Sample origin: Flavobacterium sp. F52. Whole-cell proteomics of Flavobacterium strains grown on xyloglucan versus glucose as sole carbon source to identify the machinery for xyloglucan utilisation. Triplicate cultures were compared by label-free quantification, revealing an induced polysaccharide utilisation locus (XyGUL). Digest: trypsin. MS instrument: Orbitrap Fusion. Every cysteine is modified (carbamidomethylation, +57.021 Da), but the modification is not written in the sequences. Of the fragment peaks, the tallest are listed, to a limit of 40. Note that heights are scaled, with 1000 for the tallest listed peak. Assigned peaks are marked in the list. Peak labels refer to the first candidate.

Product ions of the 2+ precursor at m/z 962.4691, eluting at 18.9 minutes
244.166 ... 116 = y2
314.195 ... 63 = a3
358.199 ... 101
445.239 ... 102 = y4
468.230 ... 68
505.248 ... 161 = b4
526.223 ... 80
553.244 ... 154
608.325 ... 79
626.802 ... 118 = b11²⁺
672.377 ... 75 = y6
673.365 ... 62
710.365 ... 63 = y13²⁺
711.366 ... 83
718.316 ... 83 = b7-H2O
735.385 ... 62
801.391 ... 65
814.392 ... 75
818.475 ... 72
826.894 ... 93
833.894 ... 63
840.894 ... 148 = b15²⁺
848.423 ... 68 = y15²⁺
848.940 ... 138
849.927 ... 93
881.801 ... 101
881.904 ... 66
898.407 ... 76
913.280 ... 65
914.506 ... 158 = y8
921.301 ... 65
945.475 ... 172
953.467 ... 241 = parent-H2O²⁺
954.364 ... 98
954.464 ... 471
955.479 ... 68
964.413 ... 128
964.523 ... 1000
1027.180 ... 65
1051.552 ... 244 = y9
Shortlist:
* PMLYGSSHHIENISNPK - high, 85%
Explained intensity: 31%
Bonds covered: 7 of 16
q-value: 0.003
Stretches of unproven order: P1-M2, L3-Y4, G5-H8, I10-E11, N12-I13, S14-N15, P16-K17